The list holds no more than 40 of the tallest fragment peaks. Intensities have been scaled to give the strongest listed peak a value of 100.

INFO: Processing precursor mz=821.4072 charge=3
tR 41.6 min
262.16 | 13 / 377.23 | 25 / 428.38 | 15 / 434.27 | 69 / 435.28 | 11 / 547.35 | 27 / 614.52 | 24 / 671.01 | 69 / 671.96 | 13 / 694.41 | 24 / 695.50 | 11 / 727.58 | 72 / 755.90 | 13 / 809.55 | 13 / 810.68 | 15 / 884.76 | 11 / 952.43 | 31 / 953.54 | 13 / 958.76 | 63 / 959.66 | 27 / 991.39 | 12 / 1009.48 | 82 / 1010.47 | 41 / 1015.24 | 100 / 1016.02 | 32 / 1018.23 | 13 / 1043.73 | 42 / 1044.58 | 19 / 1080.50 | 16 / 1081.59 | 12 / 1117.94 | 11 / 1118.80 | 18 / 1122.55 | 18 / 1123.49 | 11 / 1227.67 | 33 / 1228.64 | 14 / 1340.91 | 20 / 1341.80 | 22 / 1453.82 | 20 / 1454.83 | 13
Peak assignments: 262.16 = y2+; 377.23 = y3+; 428.38 = b4+; 434.27 = y4+; 435.28 = y4+ 13C; 547.35 = y5+; 614.52 = b12++; 671.01 = b13++; 694.41 = y6+; 695.50 = y6+ 13C; 727.58 = y13++ or b14++; 755.90 = b15++; 809.55 = b8+; 952.43 = y8+; 953.54 = y8+ 13C; 958.76 = b18++; 1009.48 = y9+; 1010.47 = y9+ 13C; 1015.24 = b19++; 1018.23 = y19++; 1043.73 = b20++; 1080.50 = b11+; 1081.59 = b11+ 13C; 1117.94 = y21++; 1122.55 = y10+; 1123.49 = y10+ 13C; 1227.67 = b12+; 1228.64 = b12+ 13C; 1453.82 = y13+ or b14+
Peptide: VQEAPNGLAEAFIIGEEFIGDDK
Confidence in the match: near certain
Alternative assignments: none close
PTMs: none
Molecular formula: C110H168N26O38
Monoisotopic mass: 2461.2013 Da
Mass error: -0.6 ppm
Share of listed intensity explained: 82%
Cleavages seen: 13 of 22
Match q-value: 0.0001
Source protein: Glucose-1-phosphate thymidylyltransferase (rfbA, A0AAC9QTH1)
Observed mass: 2461.200 Da

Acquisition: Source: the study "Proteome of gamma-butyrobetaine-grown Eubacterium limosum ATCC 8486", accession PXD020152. The sample was obtained from Eubacterium limosum. Sample details: strain: ATCC 8486; genome: CP019962.1; material: cells; treatment: gamma-butyrobetaine as growth substrate; dose: 50 mM; medium: defined anaerobic low salt medium. Protease: trypsin. The mass spectrometer used for acquisition was Orbitrap Fusion. MS2 resolution: low (0.5 m/z tolerance).